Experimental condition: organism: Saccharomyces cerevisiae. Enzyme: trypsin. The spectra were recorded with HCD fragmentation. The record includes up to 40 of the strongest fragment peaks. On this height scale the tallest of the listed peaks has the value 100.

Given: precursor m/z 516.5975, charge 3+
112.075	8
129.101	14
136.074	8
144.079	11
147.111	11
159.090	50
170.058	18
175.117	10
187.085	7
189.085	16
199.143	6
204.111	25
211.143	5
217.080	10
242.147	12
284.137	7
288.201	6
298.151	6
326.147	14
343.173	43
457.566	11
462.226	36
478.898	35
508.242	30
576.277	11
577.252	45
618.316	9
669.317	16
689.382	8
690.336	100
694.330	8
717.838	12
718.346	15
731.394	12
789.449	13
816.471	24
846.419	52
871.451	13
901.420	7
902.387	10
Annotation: y(1) +K 147.11 | y(9)^2+ 576.28 | y(10)^2+ +W 669.32 | y(11)^2+ +P 717.84 | y(11)^3+ 478.90 | b(2) +LP 211.14 | y(1)-18 129.10 | imm(W) 159.09
Interpretation: LPWTEEEM[Oxidation]IQKK
Probability correct: 0.90
Molecular formula: C69H110N16O22S | Calculated mass: 1546.7701 Da | Error: +0.3 ppm | Intensity explained: 21% | Bond coverage: 4 of 11 | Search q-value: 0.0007 | Precursor neutral mass: 1546.771 Da | Residues whose order the peaks leave open: T4-K11